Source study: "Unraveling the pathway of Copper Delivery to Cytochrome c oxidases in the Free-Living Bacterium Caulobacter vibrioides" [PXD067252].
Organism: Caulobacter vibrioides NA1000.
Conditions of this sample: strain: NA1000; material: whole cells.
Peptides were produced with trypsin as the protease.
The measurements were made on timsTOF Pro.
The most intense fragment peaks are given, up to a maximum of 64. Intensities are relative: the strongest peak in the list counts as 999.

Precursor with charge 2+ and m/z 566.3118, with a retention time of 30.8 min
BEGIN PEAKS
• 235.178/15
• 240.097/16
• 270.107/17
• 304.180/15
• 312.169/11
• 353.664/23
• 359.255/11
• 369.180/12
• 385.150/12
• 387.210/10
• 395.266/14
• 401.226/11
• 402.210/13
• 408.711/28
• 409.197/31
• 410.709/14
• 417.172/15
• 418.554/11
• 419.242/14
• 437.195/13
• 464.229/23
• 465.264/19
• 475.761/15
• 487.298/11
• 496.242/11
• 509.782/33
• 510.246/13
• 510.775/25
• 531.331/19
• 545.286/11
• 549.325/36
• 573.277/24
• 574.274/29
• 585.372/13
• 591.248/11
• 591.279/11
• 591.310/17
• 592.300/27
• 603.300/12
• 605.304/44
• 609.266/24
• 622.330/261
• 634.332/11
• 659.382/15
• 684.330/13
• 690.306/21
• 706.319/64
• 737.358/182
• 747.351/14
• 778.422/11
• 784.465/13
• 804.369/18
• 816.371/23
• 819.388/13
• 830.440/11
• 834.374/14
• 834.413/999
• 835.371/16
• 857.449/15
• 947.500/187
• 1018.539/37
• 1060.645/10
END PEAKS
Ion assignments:
834.413  y7
622.330  y5
947.500  y8
737.358  y6
605.304  y5-NH3
1018.539  y9
409.197  y7-NH3 2+
408.711  y7-H2O 2+
573.277  internal PDGFR
270.107  internal PDG
304.180  internal FR
395.266  b4
369.180  y6 2+
Hits: {"IALPDGFRDK": "99%"}
PTMs: none; Molecular formula: C51H82N14O15; Monoisotopic mass: 1130.6084 Da; Share of listed intensity explained: 69%; Protein's organism: Caulobacter vibrioides; Neutral mass: 1130.609 Da; Order not shown by the fragments: G6-K10